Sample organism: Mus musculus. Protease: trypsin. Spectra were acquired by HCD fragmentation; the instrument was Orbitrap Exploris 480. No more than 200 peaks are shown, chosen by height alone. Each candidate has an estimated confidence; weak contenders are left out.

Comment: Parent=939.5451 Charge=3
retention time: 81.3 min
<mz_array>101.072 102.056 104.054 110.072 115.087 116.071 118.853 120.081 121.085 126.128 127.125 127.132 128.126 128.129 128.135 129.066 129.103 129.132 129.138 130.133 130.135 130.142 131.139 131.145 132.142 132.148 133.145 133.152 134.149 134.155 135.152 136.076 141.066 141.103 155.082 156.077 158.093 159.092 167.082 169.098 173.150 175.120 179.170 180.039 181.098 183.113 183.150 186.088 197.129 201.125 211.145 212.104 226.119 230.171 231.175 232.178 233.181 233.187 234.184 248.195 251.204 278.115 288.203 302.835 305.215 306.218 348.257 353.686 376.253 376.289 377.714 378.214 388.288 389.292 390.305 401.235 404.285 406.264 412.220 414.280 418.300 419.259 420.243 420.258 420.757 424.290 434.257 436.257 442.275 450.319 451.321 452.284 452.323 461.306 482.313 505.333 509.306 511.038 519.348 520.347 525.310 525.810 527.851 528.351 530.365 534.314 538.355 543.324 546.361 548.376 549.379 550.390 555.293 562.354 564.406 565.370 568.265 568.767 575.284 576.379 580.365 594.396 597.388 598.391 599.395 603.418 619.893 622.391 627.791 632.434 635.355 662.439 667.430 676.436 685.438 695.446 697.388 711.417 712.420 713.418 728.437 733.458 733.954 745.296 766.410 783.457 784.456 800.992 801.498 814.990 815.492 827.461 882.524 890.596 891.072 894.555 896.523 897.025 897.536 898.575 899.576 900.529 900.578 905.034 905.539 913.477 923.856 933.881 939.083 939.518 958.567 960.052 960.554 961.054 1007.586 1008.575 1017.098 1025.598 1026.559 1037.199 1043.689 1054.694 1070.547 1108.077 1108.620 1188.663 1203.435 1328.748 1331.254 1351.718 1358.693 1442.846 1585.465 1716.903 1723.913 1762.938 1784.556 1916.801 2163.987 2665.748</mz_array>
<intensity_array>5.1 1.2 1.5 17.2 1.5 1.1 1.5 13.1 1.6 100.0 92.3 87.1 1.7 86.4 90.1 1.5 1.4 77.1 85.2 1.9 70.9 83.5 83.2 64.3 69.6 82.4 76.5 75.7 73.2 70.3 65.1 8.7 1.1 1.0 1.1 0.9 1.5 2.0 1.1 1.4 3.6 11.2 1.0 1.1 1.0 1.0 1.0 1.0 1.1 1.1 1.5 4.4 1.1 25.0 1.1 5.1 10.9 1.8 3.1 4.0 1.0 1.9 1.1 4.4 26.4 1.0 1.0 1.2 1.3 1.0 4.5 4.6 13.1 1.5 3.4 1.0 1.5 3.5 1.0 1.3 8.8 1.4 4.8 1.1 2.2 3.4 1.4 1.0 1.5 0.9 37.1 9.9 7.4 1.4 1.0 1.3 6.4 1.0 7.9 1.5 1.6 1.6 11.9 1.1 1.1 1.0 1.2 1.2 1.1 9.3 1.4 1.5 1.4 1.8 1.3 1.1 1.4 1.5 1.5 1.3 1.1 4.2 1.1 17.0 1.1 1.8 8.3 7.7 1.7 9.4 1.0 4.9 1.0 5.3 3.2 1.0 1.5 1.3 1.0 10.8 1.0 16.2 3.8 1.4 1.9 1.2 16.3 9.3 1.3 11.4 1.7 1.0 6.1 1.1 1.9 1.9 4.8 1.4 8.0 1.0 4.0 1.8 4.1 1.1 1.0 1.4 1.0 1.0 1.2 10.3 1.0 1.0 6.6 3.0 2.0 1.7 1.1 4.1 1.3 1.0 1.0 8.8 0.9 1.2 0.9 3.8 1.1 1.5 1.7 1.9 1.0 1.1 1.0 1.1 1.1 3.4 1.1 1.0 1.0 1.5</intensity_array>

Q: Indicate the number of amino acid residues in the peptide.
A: It contains 16 residues.

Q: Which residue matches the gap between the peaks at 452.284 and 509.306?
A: A residue mass of 57.021, that of glycine (G), matches the observed gap of 57.022.

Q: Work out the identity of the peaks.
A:
y1	451.321
y2	598.391
y3	713.418
y4	784.456
y5	897.536
y6	1025.598
y7	1188.663
y8	1351.718
y12	1762.938
b1	452.284
b2	509.306
b3	622.391
b4	1054.694
b4^2	527.851
b5^2	576.379
b6^2	619.893
b7^2	676.436
b8^2	733.458
b9^2	814.990
b10^2	896.523
b11^2	960.554
b12^2	1017.098
y6-18	1007.586
y6-17	1008.575
b7-18^2	667.430
a1	424.290
a3	594.396
int SI-18	183.113
int SI	201.125
int NY	278.115
int PSIN	412.220
int K(+304.21)P	530.365
int PSINY	575.284
int GIK(+304.21)	603.418
imm(Q)	101.072
imm(F)	120.081
imm(Y)	136.076
whole tag	305.215
reporter	126.128
reporter	127.125
reporter	127.132
reporter	128.126
reporter	128.129
reporter	128.135
reporter	129.132
reporter	129.138
reporter	130.133
reporter	130.135
reporter	130.142
reporter	131.139
reporter	131.145
reporter	132.142
reporter	132.148
reporter	133.145
reporter	133.152
reporter	134.149
reporter	134.155
reporter	135.152
imm(F)+i	121.085
whole tag+i	306.218
y1+i	452.323
b4^2+i	528.351
y2+i	599.395
b8^2+i	733.954
b9^2+i	815.492
b10^2+i	897.025
b11^2+i	961.054

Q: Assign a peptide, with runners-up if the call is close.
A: (+304.21)-FGIK(+304.21)PSINYYQLADFK(+304.21) (very strong, 99%)

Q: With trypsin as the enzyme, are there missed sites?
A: No missed cleavages.